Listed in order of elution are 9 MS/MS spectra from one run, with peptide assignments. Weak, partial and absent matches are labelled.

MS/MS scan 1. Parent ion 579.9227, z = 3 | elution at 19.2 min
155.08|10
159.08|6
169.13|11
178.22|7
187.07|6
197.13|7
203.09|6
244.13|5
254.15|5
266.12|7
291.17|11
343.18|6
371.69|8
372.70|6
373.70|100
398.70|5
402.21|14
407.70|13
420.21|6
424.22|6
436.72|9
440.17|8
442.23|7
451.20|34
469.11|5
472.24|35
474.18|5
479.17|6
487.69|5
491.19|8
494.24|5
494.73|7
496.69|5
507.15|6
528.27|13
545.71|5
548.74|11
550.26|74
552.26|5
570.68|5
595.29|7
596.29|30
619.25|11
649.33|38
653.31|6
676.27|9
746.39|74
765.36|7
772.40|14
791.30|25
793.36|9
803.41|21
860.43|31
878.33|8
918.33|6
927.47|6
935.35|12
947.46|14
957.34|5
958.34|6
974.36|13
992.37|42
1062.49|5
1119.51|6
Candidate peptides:
1) KDSC(cam)QGDSGGPVVC(cam)SGK [99%]
Calculated monoisotopic mass: 1736.7458 Da
Protein's organism: Bos taurus
Observed mass: 1736.746 Da
Matched peaks: 291.17: y3, 451.20: y4, 550.26: y5, 649.33: y6, 746.39: y7, 373.70: y7(2+), 803.41: y8, 402.21: y8(2+), 860.43: y9, 947.46: y10, 1062.49: y11, 1119.51: y12, 244.13: b2, 491.19: b4, 619.25: b5, 676.27: b6, 791.30: b7, 878.33: b8, 935.35: b9, 992.37: b10, 496.69: b10(2+), 974.36: b10-H2O, 487.69: b10-H2O(2+), 155.08: internal GP, 169.13: internal PV-CO, 197.13: internal PV, 254.15: internal GPV

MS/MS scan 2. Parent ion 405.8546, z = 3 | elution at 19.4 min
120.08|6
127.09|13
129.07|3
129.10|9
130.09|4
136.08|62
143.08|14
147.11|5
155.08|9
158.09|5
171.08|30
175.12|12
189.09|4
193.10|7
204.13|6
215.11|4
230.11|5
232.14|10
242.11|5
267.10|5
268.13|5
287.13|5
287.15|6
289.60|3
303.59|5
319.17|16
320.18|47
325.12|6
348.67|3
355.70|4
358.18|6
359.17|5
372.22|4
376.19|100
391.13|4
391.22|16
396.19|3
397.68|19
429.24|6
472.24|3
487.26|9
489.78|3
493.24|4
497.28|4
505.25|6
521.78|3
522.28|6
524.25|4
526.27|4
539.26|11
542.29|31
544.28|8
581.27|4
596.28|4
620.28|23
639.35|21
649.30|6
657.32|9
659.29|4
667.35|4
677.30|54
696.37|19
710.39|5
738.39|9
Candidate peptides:
1) FRGGSDGYGSGR [99%]
Calculated monoisotopic mass: 1214.5428 Da
Protein's organism: Homo sapiens
Observed mass: 1214.542 Da
Matched peaks: 175.12: y1, 232.14: y2, 319.17: y3, 376.19: y4, 539.26: y5, 596.28: y6, 505.25: b5, 620.28: b6, 677.30: b7, 158.09: y1-NH3, 215.11: y2-NH3, 358.18: y4-H2O, 359.17: y4-NH3, 287.15: b2-NH3, 659.29: b7-H2O, 649.30: a7, 120.08: imm. F, 136.08: imm. Y

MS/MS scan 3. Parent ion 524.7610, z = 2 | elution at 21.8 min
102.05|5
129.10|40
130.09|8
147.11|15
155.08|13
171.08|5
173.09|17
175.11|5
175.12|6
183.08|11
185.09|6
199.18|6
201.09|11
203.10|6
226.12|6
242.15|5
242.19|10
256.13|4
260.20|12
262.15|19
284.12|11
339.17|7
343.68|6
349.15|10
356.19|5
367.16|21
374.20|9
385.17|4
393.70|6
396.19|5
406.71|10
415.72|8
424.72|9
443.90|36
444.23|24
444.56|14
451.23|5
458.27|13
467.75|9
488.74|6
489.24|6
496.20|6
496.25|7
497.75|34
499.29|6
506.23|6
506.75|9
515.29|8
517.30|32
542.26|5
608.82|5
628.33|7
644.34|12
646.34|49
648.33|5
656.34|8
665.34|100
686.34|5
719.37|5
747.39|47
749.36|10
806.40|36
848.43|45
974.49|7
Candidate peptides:
1) EATTEQ(deam)QLK [60%]
2) EATTEQQ(deam)LK [40%]
The doubt is over which residue is modified.
Protein's organism: Homo sapiens
Observed mass: 1047.507 Da
Matched peaks (first sequence): 147.11: y1, 260.20: y2, 517.30: y4, 646.34: y5, 747.39: y6, 374.20: y6(2+), 848.43: y7, 424.72: y7(2+), 201.09: b2, 129.10: y1-H2O, 130.09: y1-NH3, 242.19: y2-H2O, 499.29: y4-H2O, 628.33: y5-H2O, 415.72: y7-H2O(2+), 451.23: y8-H2O(2+), 183.08: b2-H2O, 284.12: b3-H2O, 385.17: b4-H2O, 102.05: a1, 173.09: a2

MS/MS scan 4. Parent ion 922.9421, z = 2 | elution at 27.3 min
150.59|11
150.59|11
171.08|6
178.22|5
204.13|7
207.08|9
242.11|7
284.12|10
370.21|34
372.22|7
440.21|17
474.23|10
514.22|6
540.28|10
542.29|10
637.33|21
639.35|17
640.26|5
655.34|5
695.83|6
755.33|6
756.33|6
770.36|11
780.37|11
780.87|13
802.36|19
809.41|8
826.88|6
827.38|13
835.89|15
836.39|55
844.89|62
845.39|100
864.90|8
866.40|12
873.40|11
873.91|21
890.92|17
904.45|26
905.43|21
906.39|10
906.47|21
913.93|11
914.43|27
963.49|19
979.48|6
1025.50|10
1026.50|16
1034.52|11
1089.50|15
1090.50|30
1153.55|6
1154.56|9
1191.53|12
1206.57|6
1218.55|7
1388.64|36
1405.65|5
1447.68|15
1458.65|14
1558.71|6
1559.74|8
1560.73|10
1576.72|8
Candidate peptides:
1) VGP(ox)P(ox)GP(ox)SGNAGPP(ox)GPP(ox)GPAGK [65%]
2) VGP(ox)P(ox)GP(ox)SGNAGPPGP(ox)P(ox)GPAGK [5%]
The doubt is over which residue is modified.
Observed mass: 1843.870 Da
Matched peaks (first sequence): 204.13: y2, 372.22: y4, 542.29: y6, 639.35: y7, 809.41: y9, 906.47: y10, 963.49: y11, 1034.52: y12, 1405.65: y16, 844.89: y19(2+), 873.40: y20(2+), 440.21: b5, 1388.64: y16-NH3, 1558.71: y18-NH3, 835.89: y19-H2O(2+), 836.39: y19-NH3(2+), 864.90: y20-NH3(2+), 913.93: parent-H2O(2+), 914.43: parent-NH3(2+), 284.12: internal GP(ox)P(ox), 845.39: y19(2+) iso1, 873.91: y20(2+) iso1

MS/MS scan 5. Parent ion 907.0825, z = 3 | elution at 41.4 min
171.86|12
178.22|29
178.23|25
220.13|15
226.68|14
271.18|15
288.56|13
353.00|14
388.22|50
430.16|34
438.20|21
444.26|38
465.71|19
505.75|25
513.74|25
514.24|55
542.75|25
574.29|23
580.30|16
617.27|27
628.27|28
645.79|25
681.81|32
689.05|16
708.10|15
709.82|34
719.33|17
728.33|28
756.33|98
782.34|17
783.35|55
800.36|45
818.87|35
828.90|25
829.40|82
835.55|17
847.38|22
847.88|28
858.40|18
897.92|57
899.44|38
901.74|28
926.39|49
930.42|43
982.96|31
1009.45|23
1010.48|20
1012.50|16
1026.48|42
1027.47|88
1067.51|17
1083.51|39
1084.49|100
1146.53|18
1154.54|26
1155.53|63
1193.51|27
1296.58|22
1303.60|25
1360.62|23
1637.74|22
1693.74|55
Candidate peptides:
1) GAP(ox)GDRGEP(ox)GPP(ox)GPAGFAGPP(ox)GADGQP(ox)GAK [35%]
Observed mass: 2718.226 Da
Matched peaks: 388.22: y4, 1026.48: y11, 513.74: y11(2+), 1083.51: y12, 1154.54: y13, 756.33: b8, 926.39: b10, 1193.51: b13, 645.79: b14(2+), 709.82: b16(2+), 783.35: b17(2+), 818.87: b18(2+), 1693.74: b19, 847.38: b19(2+), 1009.45: y11-NH3, 728.33: a8, 438.20: internal P(ox)GPP(ox)G, 628.27: internal P(ox)GDRGE, 847.88: b19(2+) iso1

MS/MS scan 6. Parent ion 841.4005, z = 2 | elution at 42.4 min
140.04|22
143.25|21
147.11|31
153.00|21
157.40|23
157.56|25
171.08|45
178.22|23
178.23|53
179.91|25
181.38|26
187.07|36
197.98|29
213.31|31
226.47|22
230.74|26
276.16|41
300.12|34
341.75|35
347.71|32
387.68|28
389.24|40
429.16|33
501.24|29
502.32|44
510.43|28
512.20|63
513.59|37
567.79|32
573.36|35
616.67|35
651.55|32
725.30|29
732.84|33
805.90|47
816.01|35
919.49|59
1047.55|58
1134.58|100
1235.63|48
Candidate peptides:
1) ETN(deam)TTSQM(ox)QAALLEK [90%]
Calculated monoisotopic mass: 1680.7876 Da
Protein's organism: Homo sapiens
Observed mass: 1680.786 Da
Matched peaks: 147.11: y1, 276.16: y2, 389.24: y3, 502.32: y4, 573.36: y5, 919.49: y8, 1047.55: y9, 1134.58: y10, 1235.63: y11, 429.16: b4-H2O

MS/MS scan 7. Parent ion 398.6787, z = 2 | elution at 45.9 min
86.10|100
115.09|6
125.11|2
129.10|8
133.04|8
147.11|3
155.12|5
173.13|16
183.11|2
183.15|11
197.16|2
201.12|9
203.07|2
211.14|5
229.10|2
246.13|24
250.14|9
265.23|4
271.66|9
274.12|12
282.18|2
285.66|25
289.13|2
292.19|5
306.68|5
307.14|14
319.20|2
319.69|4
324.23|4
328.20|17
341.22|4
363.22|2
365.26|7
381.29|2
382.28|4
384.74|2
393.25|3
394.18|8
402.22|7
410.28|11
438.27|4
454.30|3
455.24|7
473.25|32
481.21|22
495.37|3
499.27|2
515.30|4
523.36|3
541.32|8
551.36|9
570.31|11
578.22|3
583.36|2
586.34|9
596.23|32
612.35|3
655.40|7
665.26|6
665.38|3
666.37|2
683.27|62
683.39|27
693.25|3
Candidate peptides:
1) LSDSSC(cam)K [99%]
Calculated monoisotopic mass: 795.3433 Da
Observed mass: 795.343 Da
Matched peaks: 147.11: y1, 307.14: y2, 394.18: y3, 481.21: y4, 596.23: y5, 683.27: y6, 201.12: b2, 129.10: y1-H2O, 289.13: y2-H2O, 578.22: y5-H2O, 665.26: y6-H2O, 183.11: b2-H2O, 173.13: a2, 203.07: internal SD, 86.10: imm. L/I, 133.04: imm. C(cam)

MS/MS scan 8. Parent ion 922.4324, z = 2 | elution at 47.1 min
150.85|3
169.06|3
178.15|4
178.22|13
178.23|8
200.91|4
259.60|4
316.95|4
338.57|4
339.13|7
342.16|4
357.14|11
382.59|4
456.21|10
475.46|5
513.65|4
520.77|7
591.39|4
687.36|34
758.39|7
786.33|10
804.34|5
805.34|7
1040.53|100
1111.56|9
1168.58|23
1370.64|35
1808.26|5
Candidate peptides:
1) N(deam)ATSVDSGAPGGAAPGGPGFR [90%]
Calculated monoisotopic mass: 1842.8497 Da
Protein's organism: Homo sapiens
Observed mass: 1842.850 Da
Matched peaks: 687.36: y7, 758.39: y8, 1040.53: y12, 520.77: y12(2+), 1111.56: y13, 1168.58: y14, 1370.64: y16, 804.34: b9, 357.14: b4-H2O, 456.21: b5-H2O, 786.33: b9-H2O

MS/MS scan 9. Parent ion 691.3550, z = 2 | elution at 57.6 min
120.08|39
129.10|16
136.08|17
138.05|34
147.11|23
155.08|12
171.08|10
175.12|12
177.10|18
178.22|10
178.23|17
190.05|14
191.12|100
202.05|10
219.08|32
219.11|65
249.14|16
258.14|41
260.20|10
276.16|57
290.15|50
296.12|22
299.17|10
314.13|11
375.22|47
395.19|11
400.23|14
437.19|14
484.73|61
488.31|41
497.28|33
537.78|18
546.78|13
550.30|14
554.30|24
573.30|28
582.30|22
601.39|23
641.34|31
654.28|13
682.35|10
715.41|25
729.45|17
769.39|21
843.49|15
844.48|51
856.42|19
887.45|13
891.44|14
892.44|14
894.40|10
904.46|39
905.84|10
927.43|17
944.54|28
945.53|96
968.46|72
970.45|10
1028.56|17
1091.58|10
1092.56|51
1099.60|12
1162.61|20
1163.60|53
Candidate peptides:
1) AFAM(ox)TN(deam)QILVEK [95%]
Calculated monoisotopic mass: 1380.6959 Da
Protein's organism: Homo sapiens
Observed mass: 1380.695 Da
Matched peaks: 147.11: y1, 276.16: y2, 375.22: y3, 488.31: y4, 601.39: y5, 729.45: y6, 844.48: y7, 945.53: y8, 1092.56: y9, 546.78: y9(2+), 1163.60: y10, 582.30: y10(2+), 219.11: b2, 290.15: b3, 437.19: b4, 894.40: b8, 129.10: y1-H2O, 258.14: y2-H2O, 1028.56: y9-CH4SO, 537.78: y9-H2O(2+), 1099.60: y10-CH4SO, 550.30: y10-CH4SO(2+), 573.30: y10-H2O(2+), 191.12: a2, 682.35: parent-H2O(2+), 219.08: internal AM(ox), 120.08: imm. F

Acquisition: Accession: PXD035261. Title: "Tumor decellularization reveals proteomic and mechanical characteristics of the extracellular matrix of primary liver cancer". The analysed material came from Homo sapiens. The peptides result from digestion with trypsin. The measurements used Orbitrap Fusion Lumos as the mass spectrometer and HCD for fragmentation.